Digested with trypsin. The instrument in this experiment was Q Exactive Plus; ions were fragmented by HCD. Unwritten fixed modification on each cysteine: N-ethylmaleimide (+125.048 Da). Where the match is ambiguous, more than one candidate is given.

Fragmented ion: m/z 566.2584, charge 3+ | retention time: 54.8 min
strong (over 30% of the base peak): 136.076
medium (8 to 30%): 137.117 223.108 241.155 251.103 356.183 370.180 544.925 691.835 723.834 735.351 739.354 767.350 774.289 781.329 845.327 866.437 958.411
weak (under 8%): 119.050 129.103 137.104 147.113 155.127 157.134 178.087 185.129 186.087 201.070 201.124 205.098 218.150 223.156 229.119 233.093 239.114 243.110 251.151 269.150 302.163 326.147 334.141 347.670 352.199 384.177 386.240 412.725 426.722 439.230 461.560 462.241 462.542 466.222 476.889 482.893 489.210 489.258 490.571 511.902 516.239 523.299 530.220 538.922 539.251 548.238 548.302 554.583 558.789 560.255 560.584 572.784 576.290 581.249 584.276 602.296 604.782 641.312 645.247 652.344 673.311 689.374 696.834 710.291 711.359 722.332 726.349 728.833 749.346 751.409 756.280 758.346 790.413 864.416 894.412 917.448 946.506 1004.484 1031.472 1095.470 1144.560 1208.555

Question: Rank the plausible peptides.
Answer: YSTHLHLAEDCM[+15.9949]K[+8.0142]
Confidence: 99%
Runners-up: none

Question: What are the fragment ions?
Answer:
155.127 y1 +K[+8.0142]
302.163 y2 +M[+15.9949]
530.220 y3 +C
645.247 y4 +D
774.289 y5 +E
845.327 y6 +A
958.411 y7 +L
1095.470 y8 +H
548.238 y8^2+
1208.555 y9 +L
604.782 y9^2+
673.311 y10^2+ +H
723.834 y11^2+ +T
482.893 y11^3+
767.350 y12^2+ +S
511.902 y12^3+
251.103 b2 +YS
489.210 b4 +TH
602.296 b5 +L
739.354 b6 +H
370.180 b6^2+
426.722 b7^2+ +L
462.241 b8^2+ +A
584.276 b10^2+ +ED
137.117 y1-H2O
466.222 y3-CH4SO
581.249 y4-CH4SO
710.291 y5-CH4SO
756.280 y5-H2O
781.329 y6-CH4SO
894.412 y7-CH4SO
1031.472 y8-CH4SO
516.239 y8-CH4SO^2+
1144.560 y9-CH4SO
572.784 y9-CH4SO^2+
641.312 y10-CH4SO^2+
691.835 y11-CH4SO^2+
735.351 y12-CH4SO^2+
758.346 y12-H2O^2+
233.093 b2-H2O
334.141 b3-H2O
223.108 a2
711.359 a6
544.925 p-CH4SO^3+
560.255 p-H2O^3+
560.584 p-NH3^3+
157.134 int LA-CO
185.129 int LA
223.156 int HL-CO
239.114 int TH
251.151 int HL
326.147 int STH
352.199 int THL
439.230 int STHL
489.258 int THLH
136.076 Y immonium